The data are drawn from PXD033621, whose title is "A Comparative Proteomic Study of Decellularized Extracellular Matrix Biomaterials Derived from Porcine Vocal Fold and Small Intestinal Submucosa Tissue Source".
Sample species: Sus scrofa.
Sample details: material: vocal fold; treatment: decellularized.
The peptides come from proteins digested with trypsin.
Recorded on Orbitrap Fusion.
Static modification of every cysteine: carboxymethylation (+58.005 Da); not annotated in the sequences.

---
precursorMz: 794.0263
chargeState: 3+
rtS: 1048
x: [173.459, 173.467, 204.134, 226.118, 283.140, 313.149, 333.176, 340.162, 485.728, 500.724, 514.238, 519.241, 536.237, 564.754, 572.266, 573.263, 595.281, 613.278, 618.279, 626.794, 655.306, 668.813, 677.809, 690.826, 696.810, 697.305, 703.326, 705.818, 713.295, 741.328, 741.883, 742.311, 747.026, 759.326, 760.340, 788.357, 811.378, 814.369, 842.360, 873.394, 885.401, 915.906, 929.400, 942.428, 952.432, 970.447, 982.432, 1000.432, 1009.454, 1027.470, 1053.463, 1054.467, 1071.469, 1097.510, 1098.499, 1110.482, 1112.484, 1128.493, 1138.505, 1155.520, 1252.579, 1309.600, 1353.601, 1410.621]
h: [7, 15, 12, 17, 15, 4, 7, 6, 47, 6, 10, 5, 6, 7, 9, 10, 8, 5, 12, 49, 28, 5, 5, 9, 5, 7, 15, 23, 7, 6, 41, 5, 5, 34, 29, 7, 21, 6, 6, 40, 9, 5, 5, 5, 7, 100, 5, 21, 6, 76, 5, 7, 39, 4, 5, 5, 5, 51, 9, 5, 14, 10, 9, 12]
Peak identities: y(2) 204.134; int(PQ) 226.118; int(GPQ) 283.140; int(P[Oxidation]GAA) 313.149; y(3) 333.176; int(GPQG) 340.162; y(10)²⁺ 485.728; b(11)²⁺ 500.724; y(11)²⁺ 514.238; y(5) 519.241; b(12)²⁺ 536.237; b(13)²⁺ 564.754; b(6) 573.263; b(14)²⁺ 613.278; y(13)-NH3²⁺ 618.279; y(13)²⁺ 626.794; y(14)²⁺ 655.306; y(15)²⁺ 690.826; b(16)-H2O²⁺ 696.810; b(16)-NH3²⁺ 697.305; y(7) 703.326; b(16)²⁺ 705.818; b(8) 759.326; y(8) 760.340; precursor-NH3³⁺ 788.357; y(18)²⁺ 811.378; y(9) 873.394; b(10) 929.400; y(10)-H2O 952.432; y(10) 970.447; b(11)-H2O 982.432; b(11) 1000.432; y(11)-H2O 1009.454; y(11) 1027.470; b(12)-H2O 1053.463; b(12) 1071.469; y(24)²⁺ 1097.510; b(13)-H2O 1110.482; b(13) 1128.493; y(12)-NH3 1138.505; y(12) 1155.520; y(13) 1252.579; y(14) 1309.600; b(15) 1353.601; b(16) 1410.621
Proposed peptide: GESGNKGEP[Oxidation]GAAGPQGPP[Oxidation]GPSGEEGK
Reliability: 0.75
Precursor neutral mass: 2379.057 Da